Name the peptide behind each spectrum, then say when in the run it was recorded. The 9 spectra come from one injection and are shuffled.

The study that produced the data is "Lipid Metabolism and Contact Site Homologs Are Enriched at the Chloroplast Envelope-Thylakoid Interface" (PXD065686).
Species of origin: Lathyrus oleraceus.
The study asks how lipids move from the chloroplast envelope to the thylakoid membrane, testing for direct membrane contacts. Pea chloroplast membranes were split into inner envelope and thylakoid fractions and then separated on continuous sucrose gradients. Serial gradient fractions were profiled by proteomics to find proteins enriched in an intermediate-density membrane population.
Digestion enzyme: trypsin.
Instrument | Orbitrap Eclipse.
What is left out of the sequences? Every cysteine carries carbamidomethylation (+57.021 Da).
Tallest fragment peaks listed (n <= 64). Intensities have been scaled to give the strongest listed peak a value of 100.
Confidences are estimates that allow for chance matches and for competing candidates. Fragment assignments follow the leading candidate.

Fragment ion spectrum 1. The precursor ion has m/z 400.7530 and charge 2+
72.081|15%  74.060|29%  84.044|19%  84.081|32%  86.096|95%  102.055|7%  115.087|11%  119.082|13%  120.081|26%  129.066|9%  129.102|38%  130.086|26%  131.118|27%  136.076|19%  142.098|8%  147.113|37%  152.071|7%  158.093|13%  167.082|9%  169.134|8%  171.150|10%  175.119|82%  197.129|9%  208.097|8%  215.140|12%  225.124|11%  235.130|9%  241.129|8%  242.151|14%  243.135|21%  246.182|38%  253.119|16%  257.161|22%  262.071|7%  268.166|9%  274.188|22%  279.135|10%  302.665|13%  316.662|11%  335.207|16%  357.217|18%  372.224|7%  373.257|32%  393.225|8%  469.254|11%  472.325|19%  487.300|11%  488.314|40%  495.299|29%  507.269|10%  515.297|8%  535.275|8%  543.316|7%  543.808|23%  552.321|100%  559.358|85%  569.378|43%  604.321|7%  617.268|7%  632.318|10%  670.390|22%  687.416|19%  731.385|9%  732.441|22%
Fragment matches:
  72.08 imm. V
  74.06 imm. T
  84.04 imm. Q-NH3
  86.10 imm. L/I
  158.09 y(1)-NH3
  175.12 y(1)
  225.12 b(2)-NH3
  242.15 b(2)
  257.16 y(2)-NH3
  274.19 y(2)
  335.21 y(6)-H2O++
  559.36 y(5)
  670.39 y(6)-NH3
  687.42 y(6)
Proposed sequence: LQATIVR (prob. 98%)
RT: 24.8 min

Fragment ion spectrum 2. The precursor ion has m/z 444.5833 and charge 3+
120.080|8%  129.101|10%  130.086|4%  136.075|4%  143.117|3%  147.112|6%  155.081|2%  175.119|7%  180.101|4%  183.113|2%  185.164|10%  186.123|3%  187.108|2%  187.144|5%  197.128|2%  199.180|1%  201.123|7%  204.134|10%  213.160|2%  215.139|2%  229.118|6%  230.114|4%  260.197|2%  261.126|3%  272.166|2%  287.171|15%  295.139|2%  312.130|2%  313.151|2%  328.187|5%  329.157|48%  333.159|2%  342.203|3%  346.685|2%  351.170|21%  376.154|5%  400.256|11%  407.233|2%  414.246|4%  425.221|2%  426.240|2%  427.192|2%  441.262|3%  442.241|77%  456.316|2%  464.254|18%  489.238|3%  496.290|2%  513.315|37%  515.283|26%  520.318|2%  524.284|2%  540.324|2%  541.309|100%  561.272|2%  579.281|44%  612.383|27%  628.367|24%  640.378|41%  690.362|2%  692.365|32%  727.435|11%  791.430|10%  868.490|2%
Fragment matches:
  129.10 y(1)-H2O
  130.09 y(1)-NH3
  147.11 y(1)
  185.16 internal-LV-CO
  186.12 y(2)-H2O
  187.11 y(2)-NH3
  201.12 internal-DL-CO
  204.13 y(2)
  213.16 internal-LV
  229.12 internal-DL
  261.13 internal-IM(ox)
  287.17 y(3)-CH4SO
  312.13 b(3)-NH3
  328.19 internal-DLV
  329.16 b(3)
  333.16 y(3)-H2O
  342.20 internal-IDI
  346.69 y(6)++
  351.17 y(3)
  376.15 internal-DIM(ox)
  400.26 y(4)-CH4SO
  414.25 a(4)
  442.24 b(4)
  464.25 y(4)
  489.24 internal-IDIM(ox)
  513.32 a(5)
  515.28 y(5)-CH4SO
  524.28 b(5)-NH3
  541.31 b(5)
  561.27 y(5)-H2O
  579.28 y(5)
  612.38 a(6)
  628.37 y(6)-CH4SO
  640.38 b(6)
  692.37 y(6)
  727.44 y(7)-CH4SO
  791.43 y(7)
  868.49 b(8)
Proposed sequence: RGDLVVIDIM(ox)GK (prob. 99%)
RT: 57.8 min

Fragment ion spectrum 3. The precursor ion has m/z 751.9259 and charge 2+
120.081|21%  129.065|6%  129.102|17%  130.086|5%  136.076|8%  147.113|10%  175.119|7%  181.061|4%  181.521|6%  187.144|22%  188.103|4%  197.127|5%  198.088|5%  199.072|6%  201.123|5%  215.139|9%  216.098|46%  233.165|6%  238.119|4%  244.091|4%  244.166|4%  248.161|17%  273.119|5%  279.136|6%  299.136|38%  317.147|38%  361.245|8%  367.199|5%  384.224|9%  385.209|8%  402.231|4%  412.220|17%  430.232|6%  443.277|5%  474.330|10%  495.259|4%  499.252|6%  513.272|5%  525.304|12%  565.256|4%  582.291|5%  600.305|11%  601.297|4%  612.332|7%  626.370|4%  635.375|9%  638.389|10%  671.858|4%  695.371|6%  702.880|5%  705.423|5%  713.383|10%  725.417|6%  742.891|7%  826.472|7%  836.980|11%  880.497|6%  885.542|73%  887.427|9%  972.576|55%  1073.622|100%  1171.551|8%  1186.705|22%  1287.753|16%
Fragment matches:
  129.10 y(1)-H2O
  130.09 y(1)-NH3
  147.11 y(1)
  187.14 internal-TL-CO
  188.10 a(2)
  197.13 internal-TL-H2O
  198.09 b(2)-H2O
  199.07 b(2)-NH3
  215.14 internal-TL
  216.10 b(2)
  248.16 y(2)
  299.14 b(3)-H2O
  317.15 b(3)
  361.25 y(3)
  412.22 b(4)-H2O
  430.23 b(4)
  443.28 y(8)++
  474.33 y(4)
  513.27 b(5)-H2O
  525.30 internal-PSNLL
  600.31 b(6)-H2O
  635.38 y(12)-H2O++
  638.39 internal-PSNLLI
  885.54 y(8)
  972.58 y(9)
  1073.62 y(10)
  1186.71 y(11)
  1287.75 y(12)
Proposed sequence: TNTLTSPSNLLITK (prob. 99%)
RT: 69.4 min

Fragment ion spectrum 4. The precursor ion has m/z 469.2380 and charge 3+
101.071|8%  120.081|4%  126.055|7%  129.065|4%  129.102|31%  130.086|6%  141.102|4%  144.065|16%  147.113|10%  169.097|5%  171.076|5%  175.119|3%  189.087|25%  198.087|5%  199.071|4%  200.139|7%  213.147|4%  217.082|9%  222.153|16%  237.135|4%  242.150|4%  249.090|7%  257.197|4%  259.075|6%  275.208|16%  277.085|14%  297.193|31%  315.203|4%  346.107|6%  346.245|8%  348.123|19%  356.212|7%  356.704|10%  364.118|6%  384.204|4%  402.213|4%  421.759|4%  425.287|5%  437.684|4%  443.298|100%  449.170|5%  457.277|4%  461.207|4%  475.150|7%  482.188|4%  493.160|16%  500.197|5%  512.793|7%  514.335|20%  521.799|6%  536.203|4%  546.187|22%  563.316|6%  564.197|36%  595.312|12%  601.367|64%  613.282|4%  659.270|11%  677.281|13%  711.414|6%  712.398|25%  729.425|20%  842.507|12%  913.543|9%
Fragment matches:
  101.07 imm. Q
  129.10 y(1)-H2O
  130.09 y(1)-NH3
  141.10 internal-AP-CO
  147.11 y(1)
  169.10 internal-AP
  189.09 a(2)
  199.07 b(2)-H2O
  200.14 internal-AK
  217.08 b(2)
  222.15 y(4)++
  242.15 internal-LQ
  249.09 internal-TM(ox)
  257.20 y(2)-H2O
  259.08 internal-M(ox)E-H2O
  275.21 y(2)
  277.09 internal-M(ox)E
  297.19 internal-PAK
  346.11 b(3)-H2O
  346.25 y(3)
  348.12 internal-M(ox)EA
  356.21 y(7)-H2O++
  356.70 y(7)-NH3++
  364.12 b(3)
  421.76 y(8)++
  425.29 y(4)-H2O
  443.30 y(4)
  449.17 internal-TM(ox)EA
  457.28 y(9)++
  461.21 internal-M(ox)EAL
  475.15 b(4)-H2O
  493.16 b(4)
  500.20 b(5)-CH4SO
  512.79 y(10)-H2O++
  514.34 y(5)
  521.80 y(10)++
  536.20 a(5)
  546.19 b(5)-H2O
  563.32 y(11)-CH4SO++
  564.20 b(5)
  595.31 y(11)++
  601.37 y(6)
  613.28 b(6)-CH4SO
  659.27 b(6)-H2O
  677.28 b(6)
  711.41 y(7)-H2O
  712.40 y(7)-NH3
  729.43 y(7)
  842.51 y(8)
  913.54 y(9)
Proposed sequence: DTM(ox)EALQSAPAKK (prob. 99%)
RT: 15.3 min

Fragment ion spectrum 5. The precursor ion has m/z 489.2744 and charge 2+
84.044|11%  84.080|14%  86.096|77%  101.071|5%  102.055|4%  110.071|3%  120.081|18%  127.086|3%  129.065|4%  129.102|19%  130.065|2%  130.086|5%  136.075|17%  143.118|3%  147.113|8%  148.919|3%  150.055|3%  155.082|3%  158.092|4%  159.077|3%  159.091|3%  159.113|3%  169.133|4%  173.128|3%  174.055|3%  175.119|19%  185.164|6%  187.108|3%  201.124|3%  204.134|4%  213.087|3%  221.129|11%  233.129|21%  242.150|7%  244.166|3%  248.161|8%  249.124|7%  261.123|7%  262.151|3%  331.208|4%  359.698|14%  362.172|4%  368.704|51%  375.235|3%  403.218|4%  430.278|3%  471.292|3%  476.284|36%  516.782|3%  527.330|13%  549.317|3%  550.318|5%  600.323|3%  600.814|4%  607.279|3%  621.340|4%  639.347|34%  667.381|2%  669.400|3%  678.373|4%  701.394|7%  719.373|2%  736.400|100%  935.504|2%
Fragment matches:
  86.10 imm. L/I
  101.07 a(2)
  129.07 b(2)
  136.08 imm. Y
  158.09 y(1)-NH3
  173.13 internal-LS-CO
  175.12 y(1)
  201.12 internal-LS
  233.13 internal-PY-CO
  242.15 b(3)
  261.12 internal-PY
  262.15 y(2)
  359.70 y(6)-H2O++
  362.17 internal-PYT
  368.70 y(6)++
  375.24 y(3)
  476.28 y(4)
  621.34 y(5)-H2O
  639.35 y(5)
  719.37 y(6)-NH3
  736.40 y(6)
Proposed sequence: AGIPYTLSR (prob. 99%)
RT: 48.2 min

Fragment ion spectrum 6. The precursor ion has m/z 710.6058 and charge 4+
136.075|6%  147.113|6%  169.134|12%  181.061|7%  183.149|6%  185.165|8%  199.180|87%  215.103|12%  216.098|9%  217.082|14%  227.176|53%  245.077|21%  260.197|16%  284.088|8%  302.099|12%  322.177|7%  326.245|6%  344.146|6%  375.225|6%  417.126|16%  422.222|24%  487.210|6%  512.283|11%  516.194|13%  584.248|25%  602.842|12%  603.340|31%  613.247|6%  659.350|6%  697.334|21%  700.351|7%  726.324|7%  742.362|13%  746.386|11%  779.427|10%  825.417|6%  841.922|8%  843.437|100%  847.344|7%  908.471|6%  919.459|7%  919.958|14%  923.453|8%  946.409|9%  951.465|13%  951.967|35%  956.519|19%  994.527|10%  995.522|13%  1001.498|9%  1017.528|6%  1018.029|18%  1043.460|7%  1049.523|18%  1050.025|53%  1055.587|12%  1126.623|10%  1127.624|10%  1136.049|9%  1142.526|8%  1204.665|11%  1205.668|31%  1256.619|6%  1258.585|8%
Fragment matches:
  136.08 imm. Y
  147.11 y(1)
  199.18 a(2)
  215.10 internal-VD
  217.08 internal-DE-CO
  227.18 b(2)
  245.08 internal-DE
  260.20 y(2)
  284.09 internal-DEG-H2O
  302.10 internal-DEG
  326.25 b(3)
  344.15 internal-VDE
  375.23 y(3)
  417.13 internal-DEGD
  422.22 y(7)++
  512.28 y(4)
  584.25 internal-PSFHD
  659.35 y(5)
  697.33 internal-PSFHDI
  742.36 b(7)
  746.39 y(6)
  825.42 y(7)-H2O
  843.44 y(7)
  951.47 y(17)++
  956.52 y(8)
  1017.53 y(19)-CH4SO++
  1049.52 y(19)++
  1055.59 y(9)
  1126.62 y(10)
  1127.62 y(10) isotope
Proposed sequence: LLVDEGDPVGYGDHM(ox)VAVLPSFHDIK (prob. 99%)
RT: 85.5 min

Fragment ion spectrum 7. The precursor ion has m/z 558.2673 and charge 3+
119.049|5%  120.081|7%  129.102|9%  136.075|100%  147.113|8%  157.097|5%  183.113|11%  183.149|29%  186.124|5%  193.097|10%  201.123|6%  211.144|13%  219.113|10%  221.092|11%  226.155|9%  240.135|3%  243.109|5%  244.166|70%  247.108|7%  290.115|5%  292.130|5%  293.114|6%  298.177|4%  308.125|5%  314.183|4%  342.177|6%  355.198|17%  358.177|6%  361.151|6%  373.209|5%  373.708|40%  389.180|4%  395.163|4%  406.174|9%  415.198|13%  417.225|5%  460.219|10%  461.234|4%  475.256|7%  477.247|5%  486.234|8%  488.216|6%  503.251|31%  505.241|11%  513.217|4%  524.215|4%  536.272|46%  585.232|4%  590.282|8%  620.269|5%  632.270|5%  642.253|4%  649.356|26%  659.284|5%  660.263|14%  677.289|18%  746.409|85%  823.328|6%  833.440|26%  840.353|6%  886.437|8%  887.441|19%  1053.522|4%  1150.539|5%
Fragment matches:
  129.10 y(1)-H2O
  136.08 imm. Y
  147.11 y(1)
  183.15 internal-PI-CO
  193.10 a(2)
  211.14 internal-PI
  221.09 b(2)
  226.16 y(2)-H2O
  243.11 internal-GAN
  244.17 y(2)
  290.12 internal-GYS-H2O
  292.13 b(3)
  293.11 internal-YE
  298.18 internal-SPI
  308.13 internal-GYS
  342.18 internal-GANV
  355.20 y(3)-H2O
  373.21 y(3)
  373.71 y(6)++
  406.17 b(4)
  417.23 y(7)++
  477.25 a(5)
  488.22 b(5)-NH3
  503.25 internal-PIYE
  505.24 b(5)
  536.27 y(4)
  620.27 b(6)
  649.36 y(5)
  659.28 b(7)-H2O
  660.26 b(7)-NH3
  677.29 b(7)
  746.41 y(6)
  823.33 b(8)-NH3
  833.44 y(7)
  840.35 b(8)
  1053.52 y(9)
  1150.54 y(10)-H2O
Proposed sequence: YGANVDGYSPIYEPK (prob. 99%)
RT: 62.9 min

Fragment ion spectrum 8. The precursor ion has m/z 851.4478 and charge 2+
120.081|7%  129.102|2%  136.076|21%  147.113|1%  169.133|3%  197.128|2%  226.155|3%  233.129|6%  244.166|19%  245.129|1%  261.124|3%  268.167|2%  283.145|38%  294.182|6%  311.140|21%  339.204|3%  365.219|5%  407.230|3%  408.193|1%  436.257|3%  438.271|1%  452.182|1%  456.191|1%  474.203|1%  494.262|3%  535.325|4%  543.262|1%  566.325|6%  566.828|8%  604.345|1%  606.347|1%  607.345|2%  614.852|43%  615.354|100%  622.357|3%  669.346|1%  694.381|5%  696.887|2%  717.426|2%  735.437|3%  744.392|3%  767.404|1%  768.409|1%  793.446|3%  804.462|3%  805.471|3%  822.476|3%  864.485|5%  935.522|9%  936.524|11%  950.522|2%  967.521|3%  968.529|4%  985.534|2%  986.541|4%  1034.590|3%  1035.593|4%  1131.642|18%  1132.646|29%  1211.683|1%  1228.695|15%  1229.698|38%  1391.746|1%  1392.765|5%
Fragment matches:
  120.08 imm. F
  129.10 y(1)-H2O
  136.08 imm. Y
  147.11 y(1)
  169.13 internal-PV-CO
  197.13 internal-PV
  226.16 y(2)-H2O
  233.13 internal-YP-CO
  244.17 y(2)
  261.12 internal-YP
  268.17 internal-PVA
  283.15 a(2)
  294.18 internal-PPV
  311.14 b(2)
  339.20 internal-PVAA
  365.22 internal-PPVA
  407.23 y(3)
  436.26 internal-PPVAA
  438.27 internal-PVAAV
  456.19 b(3)-H2O
  474.20 b(3)
  494.26 y(4)
  535.33 internal-PPVAAV
  566.33 y(11)++
  566.83 y(11)++ isotope
  607.35 y(5)
  614.85 y(12)++
  694.38 y(6)
  793.45 y(7)
  864.49 y(8)
  935.52 y(9)
  936.52 y(9) isotope
  1034.59 y(10)
  1131.64 y(11)
  1228.70 y(12)
  1391.75 y(13)
Proposed sequence: FYYPPVAAVSISYPK (prob. 99%)
RT: 88.4 min

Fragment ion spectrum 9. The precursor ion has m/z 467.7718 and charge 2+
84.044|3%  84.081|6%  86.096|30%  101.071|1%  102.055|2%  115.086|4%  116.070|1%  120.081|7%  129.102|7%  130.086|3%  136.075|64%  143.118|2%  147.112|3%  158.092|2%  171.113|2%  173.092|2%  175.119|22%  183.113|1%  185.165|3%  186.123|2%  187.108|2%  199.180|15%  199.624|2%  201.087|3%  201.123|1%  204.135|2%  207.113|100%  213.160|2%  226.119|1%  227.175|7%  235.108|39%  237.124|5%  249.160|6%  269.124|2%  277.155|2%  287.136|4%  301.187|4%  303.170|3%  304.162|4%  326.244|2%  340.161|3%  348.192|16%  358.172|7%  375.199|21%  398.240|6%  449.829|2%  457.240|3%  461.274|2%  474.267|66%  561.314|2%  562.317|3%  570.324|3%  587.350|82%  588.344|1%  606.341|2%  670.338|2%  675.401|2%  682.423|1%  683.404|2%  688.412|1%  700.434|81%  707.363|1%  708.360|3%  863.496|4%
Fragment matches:
  84.04 imm. E-H2O
  86.10 imm. L/I
  102.06 imm. E
  136.08 imm. Y
  143.12 internal-VA-CO
  158.09 y(1)-NH3
  171.11 internal-VA
  173.09 internal-AE-CO
  175.12 y(1)
  185.17 internal-LV-CO
  199.18 internal-LL-CO
  201.09 internal-AE
  207.11 a(2)
  213.16 internal-LV
  227.18 internal-LL
  235.11 b(2)
  249.16 internal-YL-CO
  277.16 internal-YL
  287.14 y(2)-NH3
  304.16 y(2)
  326.24 internal-LLV
  348.19 b(3)
  358.17 y(3)-NH3
  375.20 y(3)
  457.24 y(4)-NH3
  461.27 b(4)
  474.27 y(4)
  570.32 y(5)-NH3
  587.35 y(5)
  682.42 y(6)-H2O
  683.40 y(6)-NH3
  700.43 y(6)
  863.50 y(7)
Proposed sequence: AYLLVAER (prob. 99%)
RT: 48.5 min